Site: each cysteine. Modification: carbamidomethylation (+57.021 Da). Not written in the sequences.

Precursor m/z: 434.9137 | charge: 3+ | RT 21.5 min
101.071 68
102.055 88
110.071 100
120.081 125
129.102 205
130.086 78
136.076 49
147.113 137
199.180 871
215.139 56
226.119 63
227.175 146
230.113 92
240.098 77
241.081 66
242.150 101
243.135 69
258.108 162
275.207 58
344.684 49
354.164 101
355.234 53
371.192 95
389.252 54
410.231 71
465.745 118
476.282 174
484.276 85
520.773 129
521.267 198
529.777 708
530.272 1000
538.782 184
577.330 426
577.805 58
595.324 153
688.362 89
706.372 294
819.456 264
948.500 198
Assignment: LIQELETSNKK
Confidence: very high
Molecular formula: C56H99N15O20
Monoisotopic mass: 1301.7191 Da
Precursor error: +0.1 ppm
Share of listed intensity explained: 87%
Bonds covered: 10 of 10
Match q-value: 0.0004
Termini: one end was not made by the enzyme
Order not shown by the fragments: none
Ion assignments:
530.272,y9-NH3++
199.180,a2
529.777,y9-H2O++
577.330,y5
706.372,y6
819.456,y7
129.102,y1-H2O
948.500,y8
538.782,y9++
476.282,y4
258.108,int. QE
595.324,y10++
227.175,b2
147.113,y1
465.745,y8-H2O++
242.150,int. IQ
371.192,int. IQE
230.113,int. QE-CO
688.362,y6-H2O
102.055,E immonium
484.276,b4
130.086,y1-NH3
240.098,int. QE-H2O
410.231,y7++
243.135,int. EL
101.071,Q immonium
275.207,y2
215.139,int. EL-CO
389.252,y3
355.234,b3
344.684,y6-H2O++

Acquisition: Acquired on Orbitrap Fusion ETD with HCD. Origin: chemical peptide synthesis.